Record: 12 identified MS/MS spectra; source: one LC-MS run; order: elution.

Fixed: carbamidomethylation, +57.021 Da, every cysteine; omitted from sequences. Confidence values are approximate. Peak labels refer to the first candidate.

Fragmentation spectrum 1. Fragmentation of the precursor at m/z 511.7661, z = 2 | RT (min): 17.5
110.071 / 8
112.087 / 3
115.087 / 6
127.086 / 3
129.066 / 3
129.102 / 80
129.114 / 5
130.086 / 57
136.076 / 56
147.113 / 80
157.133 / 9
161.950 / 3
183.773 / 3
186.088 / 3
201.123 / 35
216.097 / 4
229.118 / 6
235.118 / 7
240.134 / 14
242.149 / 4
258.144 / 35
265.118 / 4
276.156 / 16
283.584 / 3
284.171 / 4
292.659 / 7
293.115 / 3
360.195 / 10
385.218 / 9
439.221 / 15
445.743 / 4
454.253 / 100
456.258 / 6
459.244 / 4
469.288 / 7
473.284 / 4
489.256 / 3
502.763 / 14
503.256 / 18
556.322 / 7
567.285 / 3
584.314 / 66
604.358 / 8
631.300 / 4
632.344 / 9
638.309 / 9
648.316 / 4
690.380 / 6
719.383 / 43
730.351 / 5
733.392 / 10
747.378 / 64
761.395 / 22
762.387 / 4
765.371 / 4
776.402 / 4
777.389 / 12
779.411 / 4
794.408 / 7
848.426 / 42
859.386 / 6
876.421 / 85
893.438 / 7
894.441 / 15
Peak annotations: 112.087 is R-NH3 immonium, 129.102 is y1-H2O, 129.114 is R immonium, 130.086 is y1-NH3, 136.076 is Y immonium, 147.113 is y1, 201.123 is a2, 229.118 is b2, 258.144 is y2-H2O, 276.156 is y2, 292.659 is b5++, 385.218 is b3, 439.221 is y3, 445.743 is y7-NH3++, 454.253 is y7++, 456.258 is b4, 469.288 is int. IRAQ, 502.763 is parent-H2O++, 503.256 is parent-NH3++, 556.322 is a5, 567.285 is y4, 584.314 is b5, 638.309 is y5, 719.383 is a6, 730.351 is b6-NH3, 747.378 is b6, 776.402 is y6-H2O, 777.389 is y6-NH3, 794.408 is y6, 848.426 is a7, 859.386 is b7-NH3, 876.421 is b7
Peptide: DIRAQYEK (confidence 99%)
Backbone bonds with an ion: 7 of 7 | Precursor neutral mass: 1021.518 Da | Residues the ladder does not order: none

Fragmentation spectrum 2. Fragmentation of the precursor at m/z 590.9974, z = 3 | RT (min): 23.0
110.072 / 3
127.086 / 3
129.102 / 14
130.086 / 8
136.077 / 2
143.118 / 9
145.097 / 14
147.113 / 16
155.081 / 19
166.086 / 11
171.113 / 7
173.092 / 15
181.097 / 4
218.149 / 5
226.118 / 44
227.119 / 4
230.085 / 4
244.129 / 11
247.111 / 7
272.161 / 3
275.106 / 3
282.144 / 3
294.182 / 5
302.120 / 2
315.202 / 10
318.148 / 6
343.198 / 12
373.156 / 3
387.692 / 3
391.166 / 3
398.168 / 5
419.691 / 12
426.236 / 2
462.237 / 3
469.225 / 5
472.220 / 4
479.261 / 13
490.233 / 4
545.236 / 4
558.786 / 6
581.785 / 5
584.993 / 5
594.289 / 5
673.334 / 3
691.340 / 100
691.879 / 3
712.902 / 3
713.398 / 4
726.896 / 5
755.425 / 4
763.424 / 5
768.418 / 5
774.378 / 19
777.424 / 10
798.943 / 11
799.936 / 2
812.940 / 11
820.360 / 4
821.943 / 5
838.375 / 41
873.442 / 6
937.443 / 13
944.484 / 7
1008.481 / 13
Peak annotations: 127.086 is b2-NH3++, 129.102 is y1-H2O, 130.086 is y1-NH3, 147.113 is y1, 218.149 is y2, 244.129 is y5-NH3++, 584.993 is parent-H2O+++, 713.398 is b6, 726.896 is b13++, 768.418 is b14-H2O++, 777.424 is b14++, 812.940 is b15++
Peptide: LRNEVTVLRGENATAK (confidence 90%)
Backbone bonds with an ion: 4 of 15 | Taxon: Mus musculus | Precursor neutral mass: 1769.970 Da | Residues the ladder does not order: L1-T6, V7-A13

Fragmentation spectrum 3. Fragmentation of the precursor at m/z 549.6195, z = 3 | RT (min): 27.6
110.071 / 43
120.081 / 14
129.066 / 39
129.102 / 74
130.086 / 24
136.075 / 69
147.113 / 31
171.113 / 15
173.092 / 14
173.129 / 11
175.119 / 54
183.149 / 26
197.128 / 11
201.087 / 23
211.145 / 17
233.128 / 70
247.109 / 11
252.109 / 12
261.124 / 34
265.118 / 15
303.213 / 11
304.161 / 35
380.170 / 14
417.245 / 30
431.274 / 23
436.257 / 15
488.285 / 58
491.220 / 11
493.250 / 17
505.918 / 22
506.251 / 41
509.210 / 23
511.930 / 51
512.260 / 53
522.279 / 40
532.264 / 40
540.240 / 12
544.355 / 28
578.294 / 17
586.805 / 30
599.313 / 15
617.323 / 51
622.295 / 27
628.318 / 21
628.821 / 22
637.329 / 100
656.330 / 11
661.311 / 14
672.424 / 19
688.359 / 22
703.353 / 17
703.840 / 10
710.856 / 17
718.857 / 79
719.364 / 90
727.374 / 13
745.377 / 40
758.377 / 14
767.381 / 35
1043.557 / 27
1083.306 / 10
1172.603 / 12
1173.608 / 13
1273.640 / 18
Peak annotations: 129.102 is y1-H2O, 130.086 is y1-NH3, 136.075 is Y immonium, 147.113 is y1, 183.149 is a2, 211.145 is b2, 303.213 is y2, 431.274 is y3, 436.257 is y7++, 522.279 is y9++, 544.355 is y4, 578.294 is y10-NH3++, 586.805 is y10++, 628.318 is y11-H2O++, 628.821 is y11-NH3++, 637.329 is y11++, 661.311 is b6, 672.424 is y5, 718.857 is y12++, 719.364 is y12++ isotope, 758.377 is y13-H2O++, 767.381 is y13++, 1043.557 is y9, 1172.603 is y10, 1173.608 is y10 isotope, 1273.640 is y11
Peptide: LPYTEGDAQQLQRK (confidence 99%)
Backbone bonds with an ion: 12 of 13 | Precursor neutral mass: 1645.837 Da | Residues the ladder does not order: A8-Q9

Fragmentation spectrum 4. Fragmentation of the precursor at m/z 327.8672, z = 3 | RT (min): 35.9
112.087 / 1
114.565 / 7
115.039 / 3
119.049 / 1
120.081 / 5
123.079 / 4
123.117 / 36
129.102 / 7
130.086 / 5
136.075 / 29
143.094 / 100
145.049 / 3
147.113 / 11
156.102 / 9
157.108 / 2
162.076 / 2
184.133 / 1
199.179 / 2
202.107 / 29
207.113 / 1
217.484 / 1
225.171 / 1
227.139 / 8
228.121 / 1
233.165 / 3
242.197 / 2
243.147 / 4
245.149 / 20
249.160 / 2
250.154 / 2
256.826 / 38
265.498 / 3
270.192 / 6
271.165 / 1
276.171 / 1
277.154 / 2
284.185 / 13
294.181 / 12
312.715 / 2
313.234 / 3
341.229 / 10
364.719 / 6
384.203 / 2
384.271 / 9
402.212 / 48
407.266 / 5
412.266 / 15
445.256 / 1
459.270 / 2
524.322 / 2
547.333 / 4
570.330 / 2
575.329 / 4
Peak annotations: 112.087 is R-NH3 immonium, 120.081 is F immonium, 129.102 is y1-H2O, 130.086 is y1-NH3, 136.075 is Y immonium, 147.113 is y1, 242.197 is a2, 270.192 is b2, 276.171 is y2-H2O, 277.154 is y2-NH3, 294.181 is y2, 313.234 is a3, 341.229 is b3, 384.271 is a4, 407.266 is y3, 412.266 is b4, 547.333 is a5, 570.330 is y4, 575.329 is b5
Peptide: RIAAYLFK (confidence 99%)
Backbone bonds with an ion: 6 of 7 | Precursor neutral mass: 980.580 Da | Residues the ladder does not order: R1-I2

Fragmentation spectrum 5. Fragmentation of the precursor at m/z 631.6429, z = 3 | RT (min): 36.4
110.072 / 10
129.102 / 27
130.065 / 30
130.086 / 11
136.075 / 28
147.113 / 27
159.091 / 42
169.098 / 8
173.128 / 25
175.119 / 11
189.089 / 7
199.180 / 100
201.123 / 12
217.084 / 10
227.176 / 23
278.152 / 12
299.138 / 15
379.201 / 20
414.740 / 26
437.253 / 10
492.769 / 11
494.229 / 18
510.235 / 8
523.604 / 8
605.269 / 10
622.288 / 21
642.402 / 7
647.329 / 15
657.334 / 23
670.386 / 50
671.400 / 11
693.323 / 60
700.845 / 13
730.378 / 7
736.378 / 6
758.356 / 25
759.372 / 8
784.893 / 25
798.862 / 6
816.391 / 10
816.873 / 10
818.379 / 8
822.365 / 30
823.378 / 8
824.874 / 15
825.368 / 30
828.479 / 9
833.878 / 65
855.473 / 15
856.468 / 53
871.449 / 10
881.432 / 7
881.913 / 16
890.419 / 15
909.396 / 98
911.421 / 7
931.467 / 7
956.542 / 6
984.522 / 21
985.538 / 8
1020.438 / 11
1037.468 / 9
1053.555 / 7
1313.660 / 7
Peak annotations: 129.102 is y1-H2O, 130.086 is y1-NH3, 147.113 is y1, 159.091 is W immonium, 189.089 is int. SE-CO, 199.180 is a2, 217.084 is int. SE, 227.176 is b2, 278.152 is y2, 379.201 is y3, 492.769 is b8++, 494.229 is y4, 622.288 is y5, 670.386 is b6, 693.323 is y6, 822.365 is y7, 824.874 is y14-H2O++, 825.368 is y14-NH3++, 833.878 is y14++, 856.468 is b7, 881.913 is y15-NH3++, 890.419 is y15++, 909.396 is y8, 984.522 is b8, 1020.438 is y9-NH3, 1053.555 is b9-H2O
Peptide: LITRGEWQSEAQDTMK (confidence 99%)
Backbone bonds with an ion: 12 of 15 | Precursor neutral mass: 1891.907 Da | Residues the ladder does not order: T3-E6

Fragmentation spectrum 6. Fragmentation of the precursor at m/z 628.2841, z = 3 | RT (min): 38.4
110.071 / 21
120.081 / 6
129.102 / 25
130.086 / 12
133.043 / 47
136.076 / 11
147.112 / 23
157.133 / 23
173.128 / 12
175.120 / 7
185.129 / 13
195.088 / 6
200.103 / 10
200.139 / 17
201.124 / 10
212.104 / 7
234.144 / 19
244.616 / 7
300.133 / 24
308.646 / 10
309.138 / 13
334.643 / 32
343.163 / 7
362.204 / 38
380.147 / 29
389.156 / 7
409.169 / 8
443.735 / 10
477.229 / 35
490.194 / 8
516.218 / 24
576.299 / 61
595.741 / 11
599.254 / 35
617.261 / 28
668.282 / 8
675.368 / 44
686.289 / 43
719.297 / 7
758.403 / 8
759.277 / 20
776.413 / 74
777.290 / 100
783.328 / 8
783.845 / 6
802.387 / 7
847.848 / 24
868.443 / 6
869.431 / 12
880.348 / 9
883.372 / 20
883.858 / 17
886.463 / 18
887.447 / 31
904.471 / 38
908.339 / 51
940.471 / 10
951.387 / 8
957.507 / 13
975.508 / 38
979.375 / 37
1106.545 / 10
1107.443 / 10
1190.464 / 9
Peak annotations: 110.071 is H immonium, 129.102 is y1-H2O, 130.086 is y1-NH3, 133.043 is C(cam) immonium, 136.076 is Y immonium, 147.112 is y1, 173.128 is int. TV-CO, 195.088 is b2, 200.103 is int. AQ, 201.124 is int. TV, 234.144 is y2, 300.133 is b6-H2O++, 309.138 is b6++, 343.163 is int. VDGA, 362.204 is y4, 380.147 is b7-H2O++, 389.156 is b7++, 443.735 is y9-H2O++, 477.229 is y5, 490.194 is b9++, 516.218 is b5, 576.299 is y6, 595.741 is b11-H2O++, 599.254 is b6-H2O, 617.261 is b6, 675.368 is y7, 758.403 is y8-H2O, 759.277 is b7-H2O, 776.413 is y8, 777.290 is b7, 880.348 is a8, 886.463 is y9-H2O, 887.447 is y9-NH3, 904.471 is y9, 908.339 is b8, 957.507 is y10-H2O, 975.508 is y10, 979.375 is b9, 1106.545 is y11, 1107.443 is b10, 1190.464 is b11-H2O
Peptide: HGGTYTCMAQTVVDGASK (confidence 99%)
Backbone bonds with an ion: 13 of 17 | Taxon: Mus musculus | Precursor neutral mass: 1881.830 Da | Residues the ladder does not order: H1-G2, G3-Y5, G15-A16

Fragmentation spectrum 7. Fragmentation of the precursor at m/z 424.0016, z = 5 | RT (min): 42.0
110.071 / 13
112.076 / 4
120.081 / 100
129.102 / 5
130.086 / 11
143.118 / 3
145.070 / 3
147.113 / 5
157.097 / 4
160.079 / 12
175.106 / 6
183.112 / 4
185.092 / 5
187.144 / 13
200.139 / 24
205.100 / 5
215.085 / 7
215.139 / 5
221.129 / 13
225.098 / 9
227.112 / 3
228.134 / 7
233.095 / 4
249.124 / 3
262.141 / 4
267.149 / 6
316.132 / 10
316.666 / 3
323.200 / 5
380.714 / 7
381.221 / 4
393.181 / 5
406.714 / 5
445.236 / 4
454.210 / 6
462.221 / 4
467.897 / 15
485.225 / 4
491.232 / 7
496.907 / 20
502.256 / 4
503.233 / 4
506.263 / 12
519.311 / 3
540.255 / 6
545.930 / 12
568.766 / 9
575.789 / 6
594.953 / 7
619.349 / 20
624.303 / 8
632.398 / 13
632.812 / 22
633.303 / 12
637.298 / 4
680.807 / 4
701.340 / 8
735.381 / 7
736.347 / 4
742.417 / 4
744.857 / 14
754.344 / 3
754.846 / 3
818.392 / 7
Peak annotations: 110.071 is H immonium, 120.081 is F immonium, 129.102 is y1-H2O, 130.086 is y1-NH3, 147.113 is y1, 205.100 is a2, 215.085 is b2-H2O, 221.129 is int. TF-CO, 225.098 is int. SH, 233.095 is b2, 249.124 is int. TF, 316.132 is b3-H2O, 323.200 is y4++, 380.714 is y5++, 445.236 is y6++, 467.897 is y10+++, 496.907 is y11+++, 502.256 is y7++, 545.930 is y12+++, 575.789 is y8++, 594.953 is y13+++, 624.303 is y9-NH3++, 632.812 is y9++, 701.340 is y10++, 736.347 is y11-NH3++, 742.417 is y5-H2O, 744.857 is y11++, 818.392 is y12++
Peptide: MTTFFSHNFNEDRWRK (confidence 99%)
Backbone bonds with an ion: 12 of 15 | Precursor neutral mass: 2114.972 Da | Residues the ladder does not order: M1-T2, R13-R15

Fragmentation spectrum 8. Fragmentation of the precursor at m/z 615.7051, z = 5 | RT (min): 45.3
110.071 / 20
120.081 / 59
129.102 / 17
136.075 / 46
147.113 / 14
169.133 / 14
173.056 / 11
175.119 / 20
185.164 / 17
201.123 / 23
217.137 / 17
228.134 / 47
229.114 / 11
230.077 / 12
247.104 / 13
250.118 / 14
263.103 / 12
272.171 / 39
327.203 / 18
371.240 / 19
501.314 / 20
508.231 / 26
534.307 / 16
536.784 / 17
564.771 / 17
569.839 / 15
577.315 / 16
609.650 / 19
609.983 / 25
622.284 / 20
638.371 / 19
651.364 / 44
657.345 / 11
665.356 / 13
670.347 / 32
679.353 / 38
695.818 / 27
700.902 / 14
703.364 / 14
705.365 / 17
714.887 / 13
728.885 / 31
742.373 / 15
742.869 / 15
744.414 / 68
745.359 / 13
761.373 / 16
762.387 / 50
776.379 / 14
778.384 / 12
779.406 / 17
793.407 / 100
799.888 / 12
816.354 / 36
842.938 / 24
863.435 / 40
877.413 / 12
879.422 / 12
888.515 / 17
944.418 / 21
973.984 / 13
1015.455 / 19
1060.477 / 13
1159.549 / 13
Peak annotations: 110.071 is H immonium, 120.081 is F immonium, 175.119 is y1, 508.231 is y9++, 536.784 is b8++, 564.771 is y10++, 622.284 is y11++, 670.347 is b11-H2O++, 679.353 is b11++, 695.818 is y12++, 728.885 is b12++, 745.359 is y13++, 793.407 is b13++, 816.354 is y7, 842.938 is b14++, 944.418 is y8, 973.984 is b16++, 1015.455 is y9
Peptide: RFQELQRNPSTVEVFDLAQSNSEHSR (confidence 90%)
Backbone bonds with an ion: 11 of 25 | Taxon: Mus musculus | Precursor neutral mass: 3073.489 Da | Residues the ladder does not order: R1-N8, P9-T11, S20-S25

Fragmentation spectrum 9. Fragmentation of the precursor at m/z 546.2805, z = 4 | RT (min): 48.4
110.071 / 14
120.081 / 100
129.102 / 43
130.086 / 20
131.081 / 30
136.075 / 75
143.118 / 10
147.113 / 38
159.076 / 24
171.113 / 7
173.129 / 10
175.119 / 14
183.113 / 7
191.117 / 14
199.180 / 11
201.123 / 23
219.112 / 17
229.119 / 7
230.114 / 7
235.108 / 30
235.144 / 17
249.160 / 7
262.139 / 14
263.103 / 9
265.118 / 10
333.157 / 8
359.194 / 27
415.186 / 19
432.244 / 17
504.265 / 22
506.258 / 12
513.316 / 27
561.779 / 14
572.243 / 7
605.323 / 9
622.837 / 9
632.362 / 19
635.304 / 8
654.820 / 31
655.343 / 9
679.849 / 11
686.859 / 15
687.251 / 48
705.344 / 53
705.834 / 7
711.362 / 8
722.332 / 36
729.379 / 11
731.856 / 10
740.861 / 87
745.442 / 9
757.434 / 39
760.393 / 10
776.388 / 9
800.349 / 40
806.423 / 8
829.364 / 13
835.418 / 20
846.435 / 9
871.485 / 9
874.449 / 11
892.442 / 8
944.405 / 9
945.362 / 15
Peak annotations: 120.081 is F immonium, 129.102 is y1-H2O, 130.086 is y1-NH3, 136.075 is Y immonium, 147.113 is y1, 235.144 is a2, 605.323 is y10++, 686.859 is y11++, 760.393 is y12++, 846.435 is y14++
Peptide: VYEVATFYTM(ox)YNRKPVGK (confidence 90%)
Backbone bonds with an ion: 5 of 17 | Precursor neutral mass: 2181.093 Da | Residues the ladder does not order: V1-V4, A5-T6, T9-G17
Likely co-fragmented peptide: FANPFPAAVR, 2+, precursor 545.30. Ions: 175.119 is y1, 219.112 is b2, 333.157 is b3, 513.316 is y5, 757.434 is y7, 871.485 is y8

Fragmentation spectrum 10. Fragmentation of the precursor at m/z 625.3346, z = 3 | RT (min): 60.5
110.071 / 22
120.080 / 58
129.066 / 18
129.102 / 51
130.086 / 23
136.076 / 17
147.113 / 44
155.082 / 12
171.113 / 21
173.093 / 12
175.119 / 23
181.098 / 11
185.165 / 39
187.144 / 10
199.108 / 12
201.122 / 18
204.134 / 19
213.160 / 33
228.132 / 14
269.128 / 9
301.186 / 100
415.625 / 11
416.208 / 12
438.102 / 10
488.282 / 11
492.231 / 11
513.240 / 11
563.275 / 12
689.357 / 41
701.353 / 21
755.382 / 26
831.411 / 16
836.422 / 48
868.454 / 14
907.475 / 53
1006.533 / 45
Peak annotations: 120.080 is F immonium, 175.119 is y1, 228.132 is b2, 488.282 is y4, 689.357 is y6, 755.382 is b7, 836.422 is y7, 868.454 is b8, 907.475 is y8, 1006.533 is y9
Peptide: INKPGNMIVAFSNLAER (confidence 99%)
Backbone bonds with an ion: 8 of 16 | Taxon: Mus musculus | Precursor neutral mass: 1872.982 Da | Residues the ladder does not order: I1-N2, K3-M7, S12-N13, L14-E16

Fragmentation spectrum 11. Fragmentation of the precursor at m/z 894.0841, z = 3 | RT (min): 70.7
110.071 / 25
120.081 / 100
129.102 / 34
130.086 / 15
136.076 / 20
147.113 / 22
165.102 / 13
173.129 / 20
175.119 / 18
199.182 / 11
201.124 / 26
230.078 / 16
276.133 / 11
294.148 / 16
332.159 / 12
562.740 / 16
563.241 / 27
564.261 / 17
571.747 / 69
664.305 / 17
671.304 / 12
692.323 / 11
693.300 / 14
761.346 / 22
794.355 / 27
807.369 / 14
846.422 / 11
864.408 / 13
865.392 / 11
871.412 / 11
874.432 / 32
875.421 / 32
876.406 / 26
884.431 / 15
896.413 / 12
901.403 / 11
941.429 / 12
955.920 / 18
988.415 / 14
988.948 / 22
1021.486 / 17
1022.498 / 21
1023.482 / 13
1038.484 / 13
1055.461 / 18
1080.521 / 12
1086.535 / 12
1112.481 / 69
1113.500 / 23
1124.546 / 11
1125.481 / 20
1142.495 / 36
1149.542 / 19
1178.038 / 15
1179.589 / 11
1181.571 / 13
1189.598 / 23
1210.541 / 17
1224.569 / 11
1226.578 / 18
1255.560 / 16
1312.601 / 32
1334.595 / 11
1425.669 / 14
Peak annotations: 110.071 is H immonium, 120.081 is F immonium, 129.102 is y1-H2O, 130.086 is y1-NH3, 136.076 is Y immonium, 147.113 is y1, 173.129 is int. LS-CO, 201.124 is int. LS, 230.078 is int. ND, 562.740 is b9-H2O++, 563.241 is b9-NH3++, 564.261 is y6, 571.747 is b9++, 693.300 is y7, 794.355 is y8, 875.421 is y17-H2O++, 884.431 is y17++, 941.429 is y9, 1055.461 is y10, 1112.481 is y11, 1125.481 is b9-NH3, 1142.495 is b9, 1210.541 is b21++, 1255.560 is b10, 1312.601 is y13, 1425.669 is y14
Peptide: QNHYQELNDILSLGNFTESTDGGK (confidence 99%)
Backbone bonds with an ion: 12 of 23 | Taxon: Mus musculus | Precursor neutral mass: 2679.230 Da | Residues the ladder does not order: Q1-L7, N8-D9, S12-L13, S19-D21

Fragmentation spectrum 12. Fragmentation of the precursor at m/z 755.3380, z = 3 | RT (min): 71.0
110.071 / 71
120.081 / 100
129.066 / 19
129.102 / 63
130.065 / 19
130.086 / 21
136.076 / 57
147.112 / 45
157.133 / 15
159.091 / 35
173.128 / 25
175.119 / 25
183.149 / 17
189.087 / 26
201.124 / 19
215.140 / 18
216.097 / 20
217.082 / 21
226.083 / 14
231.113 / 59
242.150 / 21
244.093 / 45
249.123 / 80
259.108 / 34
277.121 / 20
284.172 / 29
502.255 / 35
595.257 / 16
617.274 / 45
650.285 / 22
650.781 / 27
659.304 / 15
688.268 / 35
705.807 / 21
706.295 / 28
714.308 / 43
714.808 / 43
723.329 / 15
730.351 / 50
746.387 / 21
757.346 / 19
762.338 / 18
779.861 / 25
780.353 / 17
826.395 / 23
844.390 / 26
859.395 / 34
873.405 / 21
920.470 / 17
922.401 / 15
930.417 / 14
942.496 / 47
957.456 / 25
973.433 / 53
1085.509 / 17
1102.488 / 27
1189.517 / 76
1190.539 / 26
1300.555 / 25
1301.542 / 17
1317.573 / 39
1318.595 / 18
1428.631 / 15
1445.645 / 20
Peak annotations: 110.071 is H immonium, 120.081 is F immonium, 129.102 is y1-H2O, 130.086 is y1-NH3, 147.112 is y1, 159.091 is W immonium, 189.087 is int. SE-CO, 216.097 is int. QS, 217.082 is int. SE, 226.083 is int. EN-H2O, 242.150 is int. LQ, 244.093 is int. EN, 249.123 is a2, 259.108 is b2-H2O, 277.121 is b2, 284.172 is y2, 595.257 is y10++, 617.274 is y5, 650.285 is y11-H2O++, 650.781 is y11-NH3++, 688.268 is b5-H2O, 706.295 is b5, 714.308 is y12-H2O++, 714.808 is y12-NH3++, 723.329 is y12++, 730.351 is y6, 779.861 is y13++, 859.395 is y7, 930.417 is b7-NH3, 973.433 is y8, 1102.488 is y9, 1189.517 is y10, 1300.555 is y11-NH3, 1317.573 is y11, 1428.631 is y12-NH3, 1445.645 is y12
Peptide: EFENWLQQSENELDSMHK (confidence 99%)
Backbone bonds with an ion: 12 of 17 | Taxon: Mus musculus | Precursor neutral mass: 2262.992 Da | Residues the ladder does not order: E1-F2, E3-W5, D14-M16

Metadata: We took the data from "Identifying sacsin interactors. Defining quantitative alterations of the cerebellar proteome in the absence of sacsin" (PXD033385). The study covers Homo sapiens and Mus musculus. The study asks what sacsin, the protein lost in the neurodegenerative ataxia ARSACS, does in neurons. Endogenous sacsin was immunoprecipitated from SH-SY5Y cells differentiated into neurons, with SACS knockout cells as the negative control, to find its interactors. Label-free proteomics compared cerebella of 5-month-old Sacs knockout and wild-type mice (3 each, each injected twice). Recorded for this sample: strain: C57BL/6; material: cerebellum; genotype: wild type; extract: whole tissue lysate (8 M urea); method: Orbitrap Exploris 480. Proteins were digested with trypsin. Fragmentation type: HCD.